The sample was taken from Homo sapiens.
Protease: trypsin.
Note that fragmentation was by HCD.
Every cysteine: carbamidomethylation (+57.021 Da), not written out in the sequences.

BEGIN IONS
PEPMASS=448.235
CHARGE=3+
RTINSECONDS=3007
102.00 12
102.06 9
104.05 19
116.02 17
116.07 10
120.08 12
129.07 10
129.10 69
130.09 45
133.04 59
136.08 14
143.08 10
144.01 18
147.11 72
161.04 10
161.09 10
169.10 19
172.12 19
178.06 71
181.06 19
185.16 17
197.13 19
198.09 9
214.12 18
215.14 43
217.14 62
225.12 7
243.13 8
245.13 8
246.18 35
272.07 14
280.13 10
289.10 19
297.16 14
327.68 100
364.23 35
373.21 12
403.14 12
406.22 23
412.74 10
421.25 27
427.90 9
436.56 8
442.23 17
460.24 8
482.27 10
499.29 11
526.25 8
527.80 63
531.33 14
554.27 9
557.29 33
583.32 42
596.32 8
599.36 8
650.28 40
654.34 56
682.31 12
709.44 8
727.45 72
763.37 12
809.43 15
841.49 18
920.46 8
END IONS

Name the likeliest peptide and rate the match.
1. CQGGVNPVREVK [99%]

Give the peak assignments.
Imm-E 102.06; y1-H2O 129.10; y1-NH3 130.09; a1 133.04; y1 147.11; internal GGV 214.12; y2 246.18; b2-NH3 272.07; b2 289.10; y6^2 364.23; b4 403.14; y7-NH3^2 412.74; y7^2 421.25; precursor-H2O^3 442.23; internal PVRE 482.27; y9^2 499.29; y10^2 527.80; y4 531.33; y11-NH3^2 583.32; y6-H2O 709.44; y6 727.45; y7 841.49

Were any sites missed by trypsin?
Uncut after R9; total 1.

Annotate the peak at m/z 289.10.
The peak at m/z 289.10 comes from b2, that is, the first 2 residues (CQ), charge 1+.